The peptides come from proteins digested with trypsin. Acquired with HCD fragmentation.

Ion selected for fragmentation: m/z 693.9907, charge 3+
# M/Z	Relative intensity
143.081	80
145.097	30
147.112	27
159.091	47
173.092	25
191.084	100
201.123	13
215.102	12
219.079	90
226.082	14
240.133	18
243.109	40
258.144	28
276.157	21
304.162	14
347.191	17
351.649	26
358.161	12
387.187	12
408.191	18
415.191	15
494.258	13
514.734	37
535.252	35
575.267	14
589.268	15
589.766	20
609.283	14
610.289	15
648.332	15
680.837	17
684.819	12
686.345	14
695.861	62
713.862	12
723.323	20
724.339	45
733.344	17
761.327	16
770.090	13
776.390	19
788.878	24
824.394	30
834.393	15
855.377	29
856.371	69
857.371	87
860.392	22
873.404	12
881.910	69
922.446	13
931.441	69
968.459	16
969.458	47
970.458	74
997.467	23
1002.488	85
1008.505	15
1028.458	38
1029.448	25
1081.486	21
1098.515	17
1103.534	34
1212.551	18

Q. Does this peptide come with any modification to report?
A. No, none.

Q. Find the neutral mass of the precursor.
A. 2078.950 Da, which is the difference m/z − 1.00728 multiplied by 3.

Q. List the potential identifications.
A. SMVDASEEKTPEQIMQEK (secure)

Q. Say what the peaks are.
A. 191.084 -> a2; 219.079 -> b2; 1002.488 -> y8; 881.910 -> y15(2+); 931.441 -> y16(2+); 535.252 -> y4; 1103.534 -> y9; 824.394 -> y14(2+); 258.144 -> y2-H2O; 147.112 -> y1; 788.878 -> y13(2+); 276.157 -> y2; 776.390 -> y6; 680.837 -> y11(2+); 648.332 -> y5; 387.187 -> y3-NH3

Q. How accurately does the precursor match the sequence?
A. +0.1 ppm, based on a calculated m/z of 693.9906.

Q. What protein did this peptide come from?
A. Centromere protein H (CENPH, Q9H3R5), residues 59 to 76.

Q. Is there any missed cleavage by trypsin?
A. Missed sites: 1, after K9.

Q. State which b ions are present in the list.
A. b2.